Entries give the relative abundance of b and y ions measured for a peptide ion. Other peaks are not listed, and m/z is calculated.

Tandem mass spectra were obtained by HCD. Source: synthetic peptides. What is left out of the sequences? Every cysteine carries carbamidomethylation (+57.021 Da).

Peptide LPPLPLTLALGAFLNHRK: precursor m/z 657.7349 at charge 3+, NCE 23
Mz=147.113; ab=1; label=y_1
Mz=211.144; ab=23; label=b_2
Mz=308.197; ab=2; label=b_3
Mz=421.281; ab=4; label=b_4
Mz=554.316; ab=1; label=y_4
Mz=620.370; ab=61; label=y_11^2+
Mz=727.436; ab=1; label=y_13^2+
Mz=775.962; ab=17; label=y_14^2+
Mz=832.504; ab=2; label=y_15^2+
Mz=881.030; ab=100; label=y_16^2+
Mz=885.505; ab=8; label=y_7
Mz=929.557; ab=3; label=y_17^2+
Mz=942.527; ab=1; label=y_8

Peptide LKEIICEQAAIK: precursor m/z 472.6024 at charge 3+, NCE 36
Mz=147.113; ab=99; label=y_1
Mz=242.186; ab=66; label=b_2
Mz=260.197; ab=57; label=y_2
Mz=331.234; ab=51; label=y_3
Mz=371.229; ab=100; label=b_3
Mz=402.271; ab=82; label=y_4
Mz=484.313; ab=97; label=b_4
Mz=530.330; ab=43; label=y_5
Mz=597.397; ab=21; label=b_5
Mz=659.372; ab=61; label=y_6
Mz=757.428; ab=4; label=b_6
Mz=819.403; ab=72; label=y_7
Mz=886.470; ab=3; label=b_7
Mz=932.487; ab=3; label=y_8

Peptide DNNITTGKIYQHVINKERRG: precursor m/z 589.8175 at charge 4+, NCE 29
Mz=130.085; ab=1; label=y_3^3+
Mz=194.624; ab=4; label=y_3^2+
Mz=230.077; ab=30; label=b_2
Mz=344.120; ab=19; label=b_3
Mz=370.216; ab=2; label=y_9^3+
Mz=388.242; ab=2; label=y_3
Mz=436.757; ab=3; label=y_7^2+
Mz=457.204; ab=5; label=b_4
Mz=467.257; ab=3; label=y_11^3+
Mz=486.291; ab=5; label=y_8^2+
Mz=504.951; ab=4; label=y_12^3+
Mz=547.650; ab=5; label=y_13^3+
Mz=554.820; ab=12; label=y_9^2+
Mz=560.785; ab=1; label=b_10^2+
Mz=566.657; ab=18; label=y_14^3+
Mz=571.297; ab=1; label=b_15^3+
Mz=600.339; ab=25; label=y_15^3+
Mz=618.850; ab=10; label=y_10^2+
Mz=634.022; ab=100; label=y_16^3+
Mz=671.717; ab=25; label=y_17^3+
Mz=700.381; ab=24; label=y_11^2+
Mz=709.731; ab=16; label=y_18^3+
Mz=756.923; ab=22; label=y_12^2+
Mz=820.971; ab=3; label=y_13^2+
Mz=849.482; ab=16; label=y_14^2+
Mz=900.005; ab=5; label=y_15^2+
Mz=950.529; ab=8; label=y_16^2+

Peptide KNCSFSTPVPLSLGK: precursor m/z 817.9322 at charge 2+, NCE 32
Mz=147.113; ab=22; label=y_1
Mz=204.134; ab=35; label=y_2
Mz=243.145; ab=7; label=b_2
Mz=317.218; ab=15; label=y_3
Mz=404.250; ab=33; label=y_4
Mz=559.769; ab=7; label=b_10^2+
Mz=614.387; ab=100; label=y_6
Mz=724.308; ab=7; label=b_6
Mz=810.508; ab=50; label=y_8
Mz=825.356; ab=20; label=b_7
Mz=911.556; ab=14; label=y_9
Mz=998.588; ab=25; label=y_10
Mz=1021.477; ab=56; label=b_9
Mz=1145.656; ab=15; label=y_11
Mz=1232.688; ab=15; label=y_12
Mz=1392.719; ab=8; label=y_13

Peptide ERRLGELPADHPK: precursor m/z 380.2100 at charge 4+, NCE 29
Mz=147.113; ab=4; label=y_1
Mz=191.116; ab=5; label=y_3^2+
Mz=221.630; ab=1; label=b_3^2+
Mz=244.166; ab=21; label=y_2
Mz=247.805; ab=1; label=b_6^3+
Mz=248.629; ab=1; label=y_4^2+
Mz=278.172; ab=1; label=b_4^2+
Mz=306.682; ab=6; label=b_5^2+
Mz=332.674; ab=11; label=y_6^2+
Mz=371.204; ab=100; label=b_6^2+
Mz=381.224; ab=6; label=y_3
Mz=389.216; ab=1; label=y_7^2+
Mz=425.558; ab=4; label=b_11^3+
Mz=427.746; ab=78; label=b_7^2+
Mz=457.909; ab=1; label=b_12^3+
Mz=476.272; ab=1; label=b_8^2+
Mz=496.251; ab=11; label=y_4
Mz=511.791; ab=5; label=b_9^2+
Mz=567.289; ab=17; label=y_5
Mz=569.304; ab=36; label=b_10^2+
Mz=637.834; ab=2; label=b_11^2+
Mz=664.341; ab=7; label=y_6
Mz=741.400; ab=1; label=b_6

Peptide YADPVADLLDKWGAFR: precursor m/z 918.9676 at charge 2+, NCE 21
Mz=175.119; ab=3; label=y_1
Mz=235.108; ab=2; label=b_2
Mz=350.135; ab=2; label=b_3
Mz=447.187; ab=2; label=b_4
Mz=450.246; ab=5; label=y_4
Mz=546.256; ab=3; label=b_5
Mz=617.293; ab=4; label=b_6
Mz=636.325; ab=5; label=y_5
Mz=732.320; ab=5; label=b_7
Mz=744.404; ab=100; label=y_13^2+
Mz=764.420; ab=11; label=y_6
Mz=801.917; ab=18; label=y_14^2+
Mz=845.404; ab=4; label=b_8
Mz=879.447; ab=7; label=y_7
Mz=958.488; ab=2; label=b_9
Mz=992.531; ab=5; label=y_8
Mz=1105.615; ab=5; label=y_9
Mz=1220.642; ab=3; label=y_10
Mz=1291.679; ab=4; label=y_11
Mz=1387.689; ab=4; label=b_12
Mz=1662.816; ab=3; label=b_15

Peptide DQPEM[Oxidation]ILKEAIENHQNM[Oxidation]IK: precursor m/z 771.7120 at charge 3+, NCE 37
Mz=147.113; ab=44; label=y_1
Mz=244.093; ab=100; label=b_2
Mz=260.197; ab=25; label=y_2
Mz=393.700; ab=13; label=y_6^2+
Mz=407.232; ab=11; label=y_3
Mz=521.275; ab=29; label=y_4
Mz=649.334; ab=25; label=y_5
Mz=735.872; ab=13; label=y_12^2+
Mz=786.393; ab=23; label=y_6
Mz=792.414; ab=31; label=y_13^2+
Mz=900.436; ab=42; label=y_7
Mz=1029.478; ab=40; label=y_8
Mz=1142.562; ab=10; label=y_9
Mz=1213.599; ab=33; label=y_10
Mz=1342.642; ab=10; label=y_11

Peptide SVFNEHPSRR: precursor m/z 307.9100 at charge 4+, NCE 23
Mz=175.119; ab=8; label=y_1
Mz=187.108; ab=9; label=b_2
Mz=258.156; ab=14; label=y_4^2+
Mz=299.155; ab=2; label=y_7^3+
Mz=326.686; ab=19; label=y_5^2+
Mz=348.177; ab=29; label=y_8^3+
Mz=381.200; ab=2; label=y_9^3+
Mz=391.207; ab=23; label=y_6^2+
Mz=448.219; ab=100; label=b_4
Mz=448.228; ab=100; label=y_7^2+
Mz=515.305; ab=6; label=y_4
Mz=521.763; ab=20; label=y_8^2+